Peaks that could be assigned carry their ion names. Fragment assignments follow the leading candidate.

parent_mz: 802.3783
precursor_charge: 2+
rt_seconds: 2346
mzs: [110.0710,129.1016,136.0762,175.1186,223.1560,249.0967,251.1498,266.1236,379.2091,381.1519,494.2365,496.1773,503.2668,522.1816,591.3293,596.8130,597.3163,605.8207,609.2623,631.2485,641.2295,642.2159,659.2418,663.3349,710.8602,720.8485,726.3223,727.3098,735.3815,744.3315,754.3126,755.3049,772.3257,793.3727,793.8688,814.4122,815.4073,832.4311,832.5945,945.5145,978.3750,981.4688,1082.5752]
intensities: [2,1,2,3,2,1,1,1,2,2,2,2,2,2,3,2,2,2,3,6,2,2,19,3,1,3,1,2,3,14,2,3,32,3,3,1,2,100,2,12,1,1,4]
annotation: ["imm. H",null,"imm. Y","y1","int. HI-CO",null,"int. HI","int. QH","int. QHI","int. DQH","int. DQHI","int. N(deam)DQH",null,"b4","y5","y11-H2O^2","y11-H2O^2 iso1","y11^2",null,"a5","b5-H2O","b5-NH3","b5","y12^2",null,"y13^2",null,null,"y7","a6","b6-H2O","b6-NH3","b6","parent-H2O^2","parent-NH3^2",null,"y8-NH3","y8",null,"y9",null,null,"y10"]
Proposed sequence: YN(deam)DQHIPGSPFTAR (prob. 99%)
Modified residues: deamidation on N2
Molecular formula: C71H102N20O23
Calculated mass: 1602.7427 Da
Precursor error: -0.4 ppm
Cleavages seen: 9 of 13
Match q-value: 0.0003
Protein: Filamin-A (Flna, Q8BTM8)
Residues: 1938-1951
Organism: Mus musculus
Neutral mass: 1602.742 Da
Residues the ladder does not order: G8-S9, P10-A13

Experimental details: Source organism: Mus musculus. The proteins were cleaved with trypsin. Instrument: Orbitrap Exploris 480, HCD.